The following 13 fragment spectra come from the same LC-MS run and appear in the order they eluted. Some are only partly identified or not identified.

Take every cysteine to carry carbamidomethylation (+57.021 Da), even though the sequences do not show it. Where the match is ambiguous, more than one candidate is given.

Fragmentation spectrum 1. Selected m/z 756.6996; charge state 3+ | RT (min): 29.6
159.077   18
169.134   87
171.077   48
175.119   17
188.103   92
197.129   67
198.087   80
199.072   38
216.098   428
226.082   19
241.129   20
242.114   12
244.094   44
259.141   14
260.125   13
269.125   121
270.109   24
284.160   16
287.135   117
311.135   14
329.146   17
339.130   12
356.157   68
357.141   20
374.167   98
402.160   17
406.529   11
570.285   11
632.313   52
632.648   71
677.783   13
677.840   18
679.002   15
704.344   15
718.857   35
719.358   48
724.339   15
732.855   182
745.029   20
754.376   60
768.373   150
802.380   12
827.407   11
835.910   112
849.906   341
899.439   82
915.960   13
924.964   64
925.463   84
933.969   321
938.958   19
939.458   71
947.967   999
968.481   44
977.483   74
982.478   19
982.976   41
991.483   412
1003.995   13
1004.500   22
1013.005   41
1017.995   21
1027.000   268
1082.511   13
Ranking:
1. NTASPVYAGSTAESLRGTS[Formyl]AGSR, 10%
2. NTASPVYAGSTAESLRGTSAGS[Formyl]R, 10%
3. NTASPVYAGSTAESLRGT[Formyl]SAGSR, 10%
Localization is not certain.
Fragment ions, taking the likeliest candidate: 947.967: y19^2+, 216.098: b2, 991.483: y20^2+, 849.906: y17^2+, 1027.000: y21^2+, 732.855: y15^2+, 768.373: y16^2+, 269.125: b3-18, 287.135: b3, 374.167: b4, 188.103: a2, 169.134: int. PV-28, 899.439: y18^2+, 198.087: b2-18, 939.458: y19-17^2+, 356.157: b4-18, 197.129: int. PV, 244.094: int. S[Formyl]AG, 982.976: y20-17^2+, 199.072: b2-17, 270.109: b3-17, 1017.995: y21-18^2+, 357.141: b4-17, 938.958: y19-18^2+, 982.478: y20-18^2+, 226.082: int. S[Formyl]AG-18, 159.077: int. AS, 175.119: y1, 284.160: int. SPV, 704.344: y14^2+, 724.339: y15-17^2+, 259.141: a3, 260.125: int. TAS, 802.380: y8-17, 242.114: int. TAS-18, 570.285: b6

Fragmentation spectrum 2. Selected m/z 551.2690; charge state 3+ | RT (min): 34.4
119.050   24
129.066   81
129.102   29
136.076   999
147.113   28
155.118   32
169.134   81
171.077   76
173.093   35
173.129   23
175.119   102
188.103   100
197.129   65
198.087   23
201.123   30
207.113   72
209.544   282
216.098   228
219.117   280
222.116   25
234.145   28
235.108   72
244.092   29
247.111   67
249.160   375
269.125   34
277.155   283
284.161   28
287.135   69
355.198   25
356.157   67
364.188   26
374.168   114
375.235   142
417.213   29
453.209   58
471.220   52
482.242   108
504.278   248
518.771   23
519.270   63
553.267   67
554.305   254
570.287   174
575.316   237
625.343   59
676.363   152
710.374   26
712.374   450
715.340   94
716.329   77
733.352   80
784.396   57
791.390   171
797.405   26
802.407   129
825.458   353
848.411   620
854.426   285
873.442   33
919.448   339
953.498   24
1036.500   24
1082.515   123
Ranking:
1. NTASPVYAGS[Formyl]TAESLR, 90%
Precursor error: +0.1 ppm
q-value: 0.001
Protein match: Phycobilisome 32.1 kDa linker polypeptide, phycocyanin-associated, rod 2 (cpcC2, P73204)
Fragment ions: 136.076: imm. Y, 848.411: y8, 919.448: y9, 504.278: y4, 575.316: y5, 216.098: b2, 570.287: b6, 791.390: y7, 676.363: y6, 375.235: y3, 1082.515: y10, 374.168: b4, 175.119: y1, 188.103: a2, 715.340: b7-18, 169.134: int. PV-28, 129.066: int. AG, 733.352: b7, 716.329: b7-17, 207.113: int. YA-28, 235.108: int. YA, 287.135: b3, 356.157: b4-18, 553.267: b6-17, 197.129: int. PV, 453.209: b5-18, 471.220: b5, 173.093: int. TA, 269.125: b3-18, 201.123: int. SL, 244.092: int. AGS[Formyl], 284.161: int. SPV, 355.198: int. ASPV, 198.087: b2-18, 173.129: int. SL-28

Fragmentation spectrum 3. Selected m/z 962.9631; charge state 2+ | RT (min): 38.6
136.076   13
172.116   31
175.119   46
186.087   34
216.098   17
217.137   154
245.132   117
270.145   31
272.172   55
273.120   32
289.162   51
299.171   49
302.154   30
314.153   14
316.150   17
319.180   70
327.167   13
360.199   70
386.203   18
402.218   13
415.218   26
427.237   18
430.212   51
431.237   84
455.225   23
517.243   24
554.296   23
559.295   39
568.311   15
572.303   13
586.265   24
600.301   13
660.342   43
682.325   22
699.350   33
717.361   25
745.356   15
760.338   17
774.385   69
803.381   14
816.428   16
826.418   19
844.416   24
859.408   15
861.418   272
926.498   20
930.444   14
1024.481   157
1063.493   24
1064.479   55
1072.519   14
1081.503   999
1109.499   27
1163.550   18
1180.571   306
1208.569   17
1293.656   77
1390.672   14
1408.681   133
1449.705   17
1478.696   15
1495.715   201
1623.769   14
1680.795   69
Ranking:
1. MLGQSS[Formyl]LVGYSNTQAANR, 90%
Precursor error: +0.4 ppm
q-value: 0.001
Protein match: Phycobilisome 8.9 kDa linker polypeptide, phycocyanin-associated, rod (cpcD, P73202)
Fragment ions: 1081.503: y10, 1180.571: y11, 861.418: y8, 1495.715: y14, 1024.481: y9, 217.137: a2, 1408.681: y13, 245.132: b2, 431.237: y4, 1293.656: y12, 360.199: y3, 774.385: y7, 1680.795: y16, 1064.479: y10-17, 289.162: y2, 430.212: b4, 299.171: int. LGQ, 175.119: y1, 660.342: y6, 559.295: y5, 186.087: int. GQ, 273.120: int. GQS, 302.154: b3, 415.218: int. SS[Formyl]LV, 717.361: a7, 517.243: b5, 844.416: b8, 1063.493: y10-18, 826.418: b8-18, 386.203: int. LGQS, 1163.550: y11-17, 216.098: int. QS, 316.150: int. SS[Formyl]L, 816.428: a8, 745.356: b7, 1478.696: y14-17, 1623.769: y15, 803.381: y15-18^2+, 1390.672: y13-18, 136.076: imm. Y, 402.218: a4

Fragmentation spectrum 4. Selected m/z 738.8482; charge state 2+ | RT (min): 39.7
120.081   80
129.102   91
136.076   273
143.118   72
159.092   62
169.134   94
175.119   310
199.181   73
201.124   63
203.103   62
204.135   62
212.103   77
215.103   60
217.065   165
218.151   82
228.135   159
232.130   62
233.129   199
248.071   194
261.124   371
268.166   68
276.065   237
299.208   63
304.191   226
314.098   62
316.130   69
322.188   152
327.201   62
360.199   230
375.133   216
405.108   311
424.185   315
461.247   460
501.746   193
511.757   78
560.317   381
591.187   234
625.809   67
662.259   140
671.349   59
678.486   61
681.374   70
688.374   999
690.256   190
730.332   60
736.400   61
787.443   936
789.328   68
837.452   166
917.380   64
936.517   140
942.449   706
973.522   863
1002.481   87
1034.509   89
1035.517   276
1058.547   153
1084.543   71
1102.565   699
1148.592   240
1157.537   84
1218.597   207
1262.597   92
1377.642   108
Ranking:
1. VN[Deamidated]CEWVQVTGQR, 98%
Precursor error: -0.6 ppm
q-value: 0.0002
Protein match: Bifunctional arginine dihydrolase/ornithine cyclodeaminase ArgZ (argZ, P74535)
Fragment ions: 688.374: y6, 787.443: y7, 973.522: y8, 1102.565: y9, 461.247: y4, 560.317: y5, 405.108: int. N[Deamidated]CE, 175.119: y1, 276.065: int. N[Deamidated]C, 591.187: int. N[Deamidated]CEW, 360.199: y3, 375.133: b3, 248.071: int. N[Deamidated]C-28, 690.256: b5, 228.135: int. VQ, 662.259: a5, 1262.597: y10, 316.130: int. EW, 789.328: b6, 917.380: b7, 201.124: int. VT, 159.092: imm. W, 327.201: int. VQV, 215.103: b2, 730.332: precursor-17^2+, 671.349: y6-17

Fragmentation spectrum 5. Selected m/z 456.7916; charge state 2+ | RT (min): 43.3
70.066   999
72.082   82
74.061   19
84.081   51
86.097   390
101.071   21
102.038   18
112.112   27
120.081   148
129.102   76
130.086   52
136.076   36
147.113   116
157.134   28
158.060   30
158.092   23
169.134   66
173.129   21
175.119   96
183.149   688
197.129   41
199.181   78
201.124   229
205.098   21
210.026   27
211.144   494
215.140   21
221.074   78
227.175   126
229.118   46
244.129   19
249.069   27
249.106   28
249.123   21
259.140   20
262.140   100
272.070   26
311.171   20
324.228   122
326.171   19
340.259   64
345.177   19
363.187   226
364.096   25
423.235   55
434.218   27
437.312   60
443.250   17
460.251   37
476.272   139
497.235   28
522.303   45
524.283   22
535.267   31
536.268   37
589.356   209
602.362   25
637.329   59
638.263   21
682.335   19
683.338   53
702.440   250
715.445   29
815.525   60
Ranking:
1. PLILITDK, 99%
Precursor error: -0.6 ppm
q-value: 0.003
Protein match: Chaperonin GroEL 2 (groEL2, P22034)
Termini: one end was not made by the enzyme
Fragment ions: 70.066: imm. P, 183.149: a2, 211.144: b2, 86.097: imm. L/I, 702.440: y6, 363.187: y3, 589.356: y5, 476.272: y4, 227.175: int. LI, 324.228: b3, 147.113: y1, 262.140: y2, 199.181: int. LI-28, 129.102: y1-18, 340.259: int. LIL, 815.525: y7, 437.312: b4, 130.086: y1-17, 84.081: imm. K-17, 197.129: int. IT-18, 215.140: int. IT, 345.177: y3-18, 74.061: imm. T, 244.129: y2-18, 443.250: int. LITD

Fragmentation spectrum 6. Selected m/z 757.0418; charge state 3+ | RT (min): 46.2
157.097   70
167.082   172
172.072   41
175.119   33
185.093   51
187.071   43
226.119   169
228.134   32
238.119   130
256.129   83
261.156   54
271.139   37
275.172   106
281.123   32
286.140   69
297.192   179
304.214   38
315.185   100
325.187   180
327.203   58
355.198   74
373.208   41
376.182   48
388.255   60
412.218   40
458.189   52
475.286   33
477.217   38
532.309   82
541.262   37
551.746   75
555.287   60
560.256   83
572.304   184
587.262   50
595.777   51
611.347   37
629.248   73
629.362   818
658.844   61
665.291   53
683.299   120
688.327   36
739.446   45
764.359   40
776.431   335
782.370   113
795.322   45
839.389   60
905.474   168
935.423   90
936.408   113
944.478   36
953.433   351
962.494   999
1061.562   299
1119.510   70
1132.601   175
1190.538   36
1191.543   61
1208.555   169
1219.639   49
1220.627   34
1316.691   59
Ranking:
1. GPAVN[Deamidated]N[Deamidated]QVGNPSAVGEFPGSLGAK, 65%
2. GPAVNN[Deamidated]Q[Deamidated]VGNPSAVGEFPGSLGAK, 20%
3. GPAVN[Deamidated]NQ[Deamidated]VGNPSAVGEFPGSLGAK, 15%
Localization is not certain.
Protein match: Phycobiliprotein ApcE (apcE, Q55544)
Fragment ions, taking the likeliest candidate: 962.494: y10, 629.362: y7, 953.433: b10, 776.431: y8, 1061.562: y11, 325.187: b4, 297.192: a4, 1132.601: y12, 167.082: int. PS-18, 226.119: b3, 1208.555: b13, 905.474: y9, 238.119: int. PSA-18, 683.299: b7, 782.370: b8, 936.408: b10-17, 275.172: y3, 315.185: y7^2+, 935.423: b10-18, 256.129: int. PSA, 532.309: y6, 355.198: int. PSAV, 1119.510: b12-18, 157.097: int. VG, 286.140: int. AVN[Deamidated], 658.844: y14^2+, 388.255: y4, 839.389: b9, 1316.691: y14, 665.291: b7-18, 458.189: int. VN[Deamidated]N[Deamidated]Q, 185.093: int. PS, 1219.639: y13, 187.071: int. GE, 172.072: int. GN, 412.218: int. PSAVG, 764.359: b8-18, 271.139: int. VGN, 541.262: int. PSAVGE, 611.347: y7-18, 944.478: y10-18, 1190.538: b13-18, 475.286: y5, 228.134: int. QV

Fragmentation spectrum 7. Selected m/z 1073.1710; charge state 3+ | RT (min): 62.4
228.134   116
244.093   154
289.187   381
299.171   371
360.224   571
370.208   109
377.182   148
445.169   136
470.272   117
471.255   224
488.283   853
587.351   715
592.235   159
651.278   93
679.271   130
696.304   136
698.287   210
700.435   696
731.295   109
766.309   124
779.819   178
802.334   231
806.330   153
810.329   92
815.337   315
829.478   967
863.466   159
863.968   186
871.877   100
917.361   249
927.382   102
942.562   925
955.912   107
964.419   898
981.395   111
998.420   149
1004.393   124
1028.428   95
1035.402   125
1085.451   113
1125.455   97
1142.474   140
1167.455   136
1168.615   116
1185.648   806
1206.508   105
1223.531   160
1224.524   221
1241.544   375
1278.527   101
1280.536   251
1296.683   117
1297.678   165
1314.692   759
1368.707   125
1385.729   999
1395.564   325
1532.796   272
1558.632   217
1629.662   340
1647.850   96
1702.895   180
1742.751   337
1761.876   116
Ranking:
1. VNYN[Deamidated]GFSGSASGVNTNN[Deamidated]FAENELELVQAAAK, 45%
2. VNYN[Deamidated]GFSGSASGVNTN[Deamidated]NFAENELELVQAAAK, 40%
3. VNYN[Deamidated]GFSGSASGVN[Deamidated]TNNFAENELELVQAAAK, 10%
Localization is not certain.
Protein match: Photosystem I reaction center subunit IV (psaE, P12975)
Fragment ions, taking the likeliest candidate: 1385.729: y13, 829.478: y8, 942.562: y9, 488.283: y5, 1185.648: y11, 1314.692: y12, 587.351: y6, 700.435: y7, 360.224: y4, 289.187: y3, 1241.544: b13, 299.171: int. VQA, 1532.796: y14, 471.255: y5-17, 1224.524: b13-17, 1297.678: y12-18 iso1, 1223.531: b13-18, 244.093: int. EN, 998.420: b10, 377.182: b3, 1142.474: b12, 445.169: int. NTNN[Deamidated], 696.304: b6, 679.271: b6-17, 1368.707: y13-17, 766.309: b7-17, 1296.683: y12-18, 1168.615: y11-17, 1761.876: y16, 228.134: int. VQ, 1085.451: b11, 981.395: b10-17, 370.208: int. VQAA, 927.382: b9, 1125.455: b12-17

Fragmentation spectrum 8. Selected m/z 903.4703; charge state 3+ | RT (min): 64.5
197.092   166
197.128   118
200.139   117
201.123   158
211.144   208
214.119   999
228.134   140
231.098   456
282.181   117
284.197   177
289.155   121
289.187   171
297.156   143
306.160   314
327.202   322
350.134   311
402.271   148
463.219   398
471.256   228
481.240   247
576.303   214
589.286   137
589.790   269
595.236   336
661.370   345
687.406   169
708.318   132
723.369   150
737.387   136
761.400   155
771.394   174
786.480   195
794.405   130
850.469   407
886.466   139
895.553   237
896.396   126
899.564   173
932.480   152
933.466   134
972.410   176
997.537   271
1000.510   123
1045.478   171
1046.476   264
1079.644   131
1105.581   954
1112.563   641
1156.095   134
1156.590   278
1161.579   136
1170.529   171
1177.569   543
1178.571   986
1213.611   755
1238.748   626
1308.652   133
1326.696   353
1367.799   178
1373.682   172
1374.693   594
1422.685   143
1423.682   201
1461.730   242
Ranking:
1. GN[Deamidated]GIGVPLMEEGWEPLEIGKAEILR, 85%
Precursor error: -0.0 ppm
Protein match: 1-deoxy-D-xylulose-5-phosphate synthase (dxs, P73067)
Fragment ions: 1105.581: y19^2+, 1238.748: y11, 481.240: b6-18, 786.480: y7, 1367.799: y12, 899.564: y8, 1000.510: y17^2+

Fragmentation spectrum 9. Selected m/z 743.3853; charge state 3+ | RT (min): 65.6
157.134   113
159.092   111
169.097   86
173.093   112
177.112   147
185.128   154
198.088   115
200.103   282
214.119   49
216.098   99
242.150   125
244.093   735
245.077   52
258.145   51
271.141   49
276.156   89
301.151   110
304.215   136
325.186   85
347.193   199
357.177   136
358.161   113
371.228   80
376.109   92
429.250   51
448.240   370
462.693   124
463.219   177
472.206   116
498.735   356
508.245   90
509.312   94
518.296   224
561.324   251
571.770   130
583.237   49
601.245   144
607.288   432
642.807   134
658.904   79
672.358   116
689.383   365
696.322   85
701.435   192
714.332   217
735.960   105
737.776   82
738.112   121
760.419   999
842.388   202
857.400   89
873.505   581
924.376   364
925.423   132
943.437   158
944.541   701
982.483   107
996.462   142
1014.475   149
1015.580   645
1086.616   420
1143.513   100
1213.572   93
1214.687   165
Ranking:
1. N[Deamidated]QLDELQTAQAAALAQLTAEK, 95%
Precursor error: +0.4 ppm
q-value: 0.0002
Protein match: Sll1665 protein (sll1665, P72805)
Fragment ions: 760.419: y7, 244.093: b2, 944.541: y9, 1015.580: y10, 873.505: y8, 1086.616: y11, 448.240: y4, 689.383: y6, 200.103: int. AQ, 561.324: y5, 714.332: b6, 842.388: b7, 347.193: y3, 943.437: b8, 185.128: int. AL, 1014.475: b9, 601.245: b5, 996.462: b9-18, 357.177: b3, 925.423: b8-18, 242.150: int. QL, 472.206: b4, 672.358: y6-17, 157.134: int. AL-28, 358.161: int. LDE, 173.093: int. TA, 301.151: int. QTA, 216.098: a2, 1213.572: b11, 276.156: y2, 696.322: b6-18, 245.077: int. DE, 258.145: y2-18, 271.141: int. AQA, 583.237: b5-18, 214.119: int. AAA

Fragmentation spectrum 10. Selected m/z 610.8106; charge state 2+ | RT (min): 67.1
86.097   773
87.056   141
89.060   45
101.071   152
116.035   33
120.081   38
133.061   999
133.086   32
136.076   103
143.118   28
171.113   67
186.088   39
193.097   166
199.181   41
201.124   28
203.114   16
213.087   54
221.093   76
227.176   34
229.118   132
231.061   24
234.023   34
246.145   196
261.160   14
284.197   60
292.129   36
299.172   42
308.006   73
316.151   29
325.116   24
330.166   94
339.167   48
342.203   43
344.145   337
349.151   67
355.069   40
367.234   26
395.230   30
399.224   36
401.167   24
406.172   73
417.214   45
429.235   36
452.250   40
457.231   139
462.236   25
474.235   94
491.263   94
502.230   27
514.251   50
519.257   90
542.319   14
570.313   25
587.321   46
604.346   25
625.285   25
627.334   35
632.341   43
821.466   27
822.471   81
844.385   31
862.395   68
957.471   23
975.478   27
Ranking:
1. GYQGLIDDLLN, 99%
Precursor error: -1.5 ppm
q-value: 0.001
Protein match: Phycobilisome rod-core linker polypeptide CpcG (cpcG, P73093)
Termini: one end was not made by the enzyme
Fragment ions: 133.061: y1, 86.097: imm. L/I, 344.145: int. IDD, 246.145: y2, 193.097: a2, 101.071: imm. Q, 87.056: imm. N, 457.231: y4-17, 229.118: y2-17, 136.076: imm. Y, 491.263: a5, 519.257: b5, 221.093: b2, 406.172: b4, 862.395: b8, 171.113: int. GL, 349.151: b3, 284.197: int. GLI, 632.341: b6, 342.203: y3-17, 299.172: int. QGL, 199.181: int. LI-28, 186.088: int. QG, 399.224: int. GLID, 292.129: int. YQ, 227.176: int. LI, 116.035: y1-17, 844.385: b8-18, 143.118: int. GL-28, 502.230: b5-17, 975.478: b9, 462.236: int. YQGL, 604.346: a6, 231.061: int. DD, 957.471: b9-18

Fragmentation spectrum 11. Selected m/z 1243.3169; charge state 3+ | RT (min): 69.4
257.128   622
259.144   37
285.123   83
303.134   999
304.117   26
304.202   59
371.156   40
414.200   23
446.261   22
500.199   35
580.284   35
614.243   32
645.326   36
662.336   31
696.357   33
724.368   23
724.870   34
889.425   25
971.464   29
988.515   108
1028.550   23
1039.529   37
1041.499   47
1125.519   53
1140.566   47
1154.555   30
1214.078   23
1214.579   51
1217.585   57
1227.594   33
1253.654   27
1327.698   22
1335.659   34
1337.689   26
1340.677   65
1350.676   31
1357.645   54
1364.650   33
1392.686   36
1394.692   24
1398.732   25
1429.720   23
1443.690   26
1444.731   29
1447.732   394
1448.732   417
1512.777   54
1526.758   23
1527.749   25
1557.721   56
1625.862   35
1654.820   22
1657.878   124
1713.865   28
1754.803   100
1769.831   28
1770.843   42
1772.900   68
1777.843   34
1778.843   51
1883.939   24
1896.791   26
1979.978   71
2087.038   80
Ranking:
1. TSDPITLLVN[Deamidated]GDRQIASSPVTLPDFLQNQGFNLR, 25%
2. TSDPITLLVNGDRQ[Deamidated]IASSPVTLPDFLQNQGFNLR, 15%
Localization is not certain.
Fragment ions, taking the likeliest candidate: 1448.732: y12, 2087.038: y19-17, 724.870: y12^2+, 1227.594: b12, 304.117: b3, 1394.692: y25^2+, 1654.820: b31-18^2+

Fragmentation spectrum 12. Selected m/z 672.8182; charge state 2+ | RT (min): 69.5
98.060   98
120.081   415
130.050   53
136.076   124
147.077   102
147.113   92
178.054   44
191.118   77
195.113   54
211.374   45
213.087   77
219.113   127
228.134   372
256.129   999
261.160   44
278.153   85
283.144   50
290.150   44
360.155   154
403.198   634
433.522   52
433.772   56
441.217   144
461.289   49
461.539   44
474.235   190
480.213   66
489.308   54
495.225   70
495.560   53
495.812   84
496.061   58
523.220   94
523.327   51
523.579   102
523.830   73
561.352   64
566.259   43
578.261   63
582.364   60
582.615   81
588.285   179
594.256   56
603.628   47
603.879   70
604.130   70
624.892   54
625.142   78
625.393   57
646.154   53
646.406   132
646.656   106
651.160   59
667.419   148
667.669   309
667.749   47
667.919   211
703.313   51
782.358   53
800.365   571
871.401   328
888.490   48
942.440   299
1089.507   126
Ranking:
1. [Formyl]-GGLFAAPDFYMK, 90%
Precursor error: -0.1 ppm
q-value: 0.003
Protein match: D-fructose 1,6-bisphosphatase class 2/sedoheptulose 1,7-bisphosphatase (slr2094, P73922)
Fragment ions: 256.129: b3, 403.198: b4, 800.365: y6, 120.081: imm. F, 228.134: a3, 871.401: y7, 942.440: y8, 474.235: b5, 588.285: y4, 360.155: int. PDF, 441.217: y3, 219.113: int. FA, 1089.507: y9, 136.076: imm. Y, 523.220: int. PDFY, 147.113: y1, 278.153: y2, 213.087: int. PD, 191.118: int. FA-28, 782.358: y6-18, 703.313: y5, 290.150: int. FAA, 261.160: int. LF

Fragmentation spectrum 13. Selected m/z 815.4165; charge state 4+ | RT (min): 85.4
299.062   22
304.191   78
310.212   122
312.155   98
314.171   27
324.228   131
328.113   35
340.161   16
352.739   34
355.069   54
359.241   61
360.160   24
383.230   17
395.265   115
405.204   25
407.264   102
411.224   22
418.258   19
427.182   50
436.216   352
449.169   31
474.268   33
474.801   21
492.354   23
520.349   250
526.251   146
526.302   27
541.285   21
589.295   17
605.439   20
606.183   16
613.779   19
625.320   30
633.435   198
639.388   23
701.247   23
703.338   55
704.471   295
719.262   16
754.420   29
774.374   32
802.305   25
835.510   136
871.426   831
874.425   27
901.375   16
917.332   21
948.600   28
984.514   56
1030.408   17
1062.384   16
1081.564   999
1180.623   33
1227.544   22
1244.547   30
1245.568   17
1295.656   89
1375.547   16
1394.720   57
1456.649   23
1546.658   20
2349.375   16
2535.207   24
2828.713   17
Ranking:
1. [Delta:H(2)C(2)]-LGIPIIAMLDTNCDPDVVDVPIPANDDAIR, 90%
Precursor error: +1.7 ppm
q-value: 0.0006
Protein match: Small ribosomal subunit protein uS2 (rpsB, P74071)
Fragment ions: 1081.564: y10, 871.426: y8, 436.216: y8^2+, 704.471: b7, 520.349: b5, 633.435: b6, 526.251: int. PDVVD, 835.510: b8, 324.228: int. IPI, 310.212: b3, 395.265: int. PIIA, 407.264: b4, 312.155: int. PDV, 1295.656: y12, 359.241: y3, 1394.720: y13, 984.514: y9, 703.338: y6, 427.182: int. DPDV, 328.113: int. DPD, 1180.623: y11, 474.268: y4, 774.374: y7, 625.320: int. PDVVDV, 948.600: b9, 314.171: int. DVV, 526.302: int. PIIAM, 360.160: int. MLD, 492.354: a5, 639.388: int. PIIAML, 411.224: int. PDVV, 541.285: y10^2+, 605.439: a6, 589.295: y5

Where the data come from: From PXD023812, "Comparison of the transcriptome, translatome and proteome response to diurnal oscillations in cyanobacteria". Derived from Synechocystis sp. PCC 6803 substr. GT-I. Bead-beating lysis in 8 M urea/TEAB, DTT/CAA reduction-alkylation, Lys-C then trypsin digestion, C18 Sep-Pak cleanup; nanoLC on 50 cm C18 column, 90 min gradient, Q Exactive HF data-dependent Top 8 acquisition. Experimental condition: strain: PCC 6803 substrain GT-I; material: cells; medium: BG-11; setting: turbidostat photobioreactor, artificial day-night light regime, 7% CO2. The digestion used trypsin. How were the spectra acquired? On Q Exactive HF, using HCD.